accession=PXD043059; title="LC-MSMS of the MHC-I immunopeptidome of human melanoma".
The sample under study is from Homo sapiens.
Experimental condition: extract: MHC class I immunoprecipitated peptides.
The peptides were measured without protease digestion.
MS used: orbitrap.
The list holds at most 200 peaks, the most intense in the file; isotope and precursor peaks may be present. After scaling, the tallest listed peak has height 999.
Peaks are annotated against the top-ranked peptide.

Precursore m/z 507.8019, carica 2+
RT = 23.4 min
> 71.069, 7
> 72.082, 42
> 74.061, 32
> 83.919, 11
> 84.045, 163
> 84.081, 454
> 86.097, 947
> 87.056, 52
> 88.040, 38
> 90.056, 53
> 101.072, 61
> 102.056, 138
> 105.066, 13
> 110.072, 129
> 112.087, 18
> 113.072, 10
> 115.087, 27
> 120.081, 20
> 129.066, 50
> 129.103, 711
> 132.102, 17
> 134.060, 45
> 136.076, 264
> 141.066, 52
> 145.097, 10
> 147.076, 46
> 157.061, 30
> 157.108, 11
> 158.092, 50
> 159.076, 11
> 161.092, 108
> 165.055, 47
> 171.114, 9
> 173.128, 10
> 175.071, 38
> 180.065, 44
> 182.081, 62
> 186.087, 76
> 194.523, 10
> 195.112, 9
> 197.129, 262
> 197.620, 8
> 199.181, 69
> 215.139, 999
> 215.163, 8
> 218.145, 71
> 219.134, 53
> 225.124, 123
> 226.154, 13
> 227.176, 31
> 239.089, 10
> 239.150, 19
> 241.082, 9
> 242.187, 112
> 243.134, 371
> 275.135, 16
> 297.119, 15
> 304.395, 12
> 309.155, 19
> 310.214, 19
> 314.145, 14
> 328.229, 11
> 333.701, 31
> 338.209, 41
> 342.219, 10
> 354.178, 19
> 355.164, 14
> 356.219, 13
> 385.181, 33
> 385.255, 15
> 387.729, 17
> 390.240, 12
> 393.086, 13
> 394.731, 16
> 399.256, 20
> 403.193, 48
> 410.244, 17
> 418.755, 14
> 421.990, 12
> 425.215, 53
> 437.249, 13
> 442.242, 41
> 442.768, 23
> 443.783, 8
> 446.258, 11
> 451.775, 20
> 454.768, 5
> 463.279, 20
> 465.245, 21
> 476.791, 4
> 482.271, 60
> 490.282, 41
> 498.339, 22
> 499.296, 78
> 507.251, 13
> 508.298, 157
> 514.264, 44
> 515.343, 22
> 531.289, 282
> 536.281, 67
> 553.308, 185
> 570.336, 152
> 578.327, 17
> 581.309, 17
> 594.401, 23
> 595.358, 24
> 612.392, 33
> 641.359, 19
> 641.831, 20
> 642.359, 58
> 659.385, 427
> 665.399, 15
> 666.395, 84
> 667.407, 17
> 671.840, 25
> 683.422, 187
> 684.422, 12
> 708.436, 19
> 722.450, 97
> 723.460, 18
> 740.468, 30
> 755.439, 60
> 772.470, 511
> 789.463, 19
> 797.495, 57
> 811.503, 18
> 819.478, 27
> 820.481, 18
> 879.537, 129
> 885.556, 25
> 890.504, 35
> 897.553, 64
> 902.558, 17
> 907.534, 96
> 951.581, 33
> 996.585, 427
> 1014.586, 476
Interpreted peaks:
215.139: a2
86.097: immonium L/I
772.470: y7
84.081: immonium K-NH3
659.385: y6
243.134: b2
531.289: y5
84.045: immonium E-H2O
102.056: a1
225.124: b2-H2O
242.187: internal LK
161.092: y2
722.450: b6-H2O
907.534: b8-H2O
499.296: internal KKQN
186.087: internal NA
199.181: internal LL-CO
101.072: immonium Q
755.439: y7-NH3
642.359: y6-NH3
90.056: y1
87.056: immonium N
158.092: internal NA-CO
403.193: y4
514.264: y5-NH3
338.209: b3-H2O
442.242: internal KQNA
385.181: y4-H2O
227.176: internal LL
740.468: b6
885.556: y8
594.401: b5-H2O
498.339: internal LKKQ
463.279: b8^2+
723.460: b6-H2O iso1
275.135: y3
385.255: internal KKQ
314.145: internal QNA
418.755: b7-H2O^2+
356.219: b3
454.768: b8-NH3^2+
Match: ELLKKQNAA
Assignment confidence: 99%
Other possibilities: -
Mass error: +2.3 ppm; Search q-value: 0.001; Neutral mass: 1013.589 Da; Order not fixed by the main ion series: none